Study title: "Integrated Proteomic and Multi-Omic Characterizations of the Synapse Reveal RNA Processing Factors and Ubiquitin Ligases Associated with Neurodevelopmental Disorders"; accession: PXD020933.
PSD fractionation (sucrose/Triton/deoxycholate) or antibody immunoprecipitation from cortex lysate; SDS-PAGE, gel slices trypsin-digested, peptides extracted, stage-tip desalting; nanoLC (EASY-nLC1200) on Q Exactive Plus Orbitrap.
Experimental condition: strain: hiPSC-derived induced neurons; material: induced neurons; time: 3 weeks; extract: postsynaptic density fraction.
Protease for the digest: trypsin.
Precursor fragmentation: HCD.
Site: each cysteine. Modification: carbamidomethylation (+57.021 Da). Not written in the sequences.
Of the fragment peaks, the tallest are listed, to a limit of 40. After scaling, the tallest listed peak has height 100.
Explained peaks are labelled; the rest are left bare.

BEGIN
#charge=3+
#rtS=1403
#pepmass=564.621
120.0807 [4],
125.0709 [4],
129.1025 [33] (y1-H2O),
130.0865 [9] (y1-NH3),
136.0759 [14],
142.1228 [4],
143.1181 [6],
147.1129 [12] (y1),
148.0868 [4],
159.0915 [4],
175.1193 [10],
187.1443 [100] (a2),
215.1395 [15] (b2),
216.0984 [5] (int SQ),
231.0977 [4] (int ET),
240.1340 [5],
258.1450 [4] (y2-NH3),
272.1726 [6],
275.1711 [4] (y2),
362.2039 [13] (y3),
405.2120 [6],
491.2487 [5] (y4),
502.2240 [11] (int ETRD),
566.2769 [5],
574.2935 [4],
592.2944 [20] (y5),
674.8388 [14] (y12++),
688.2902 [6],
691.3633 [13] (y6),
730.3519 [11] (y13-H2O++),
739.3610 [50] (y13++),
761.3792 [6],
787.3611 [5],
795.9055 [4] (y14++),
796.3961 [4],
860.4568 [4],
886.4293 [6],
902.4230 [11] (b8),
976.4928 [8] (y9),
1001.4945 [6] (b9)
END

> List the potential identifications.
TIETRDGEVVTESQK (high)

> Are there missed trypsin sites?
1, located after R5.

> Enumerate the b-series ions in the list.
b2, b8 and b9.

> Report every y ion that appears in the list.
y1, y2, y3, y4, y5, y6, y9, y12, y13 and y14.

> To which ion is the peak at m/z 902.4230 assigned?
m/z 902.4230: b8, the first 8 residues (TIETRDGE), charge 1+.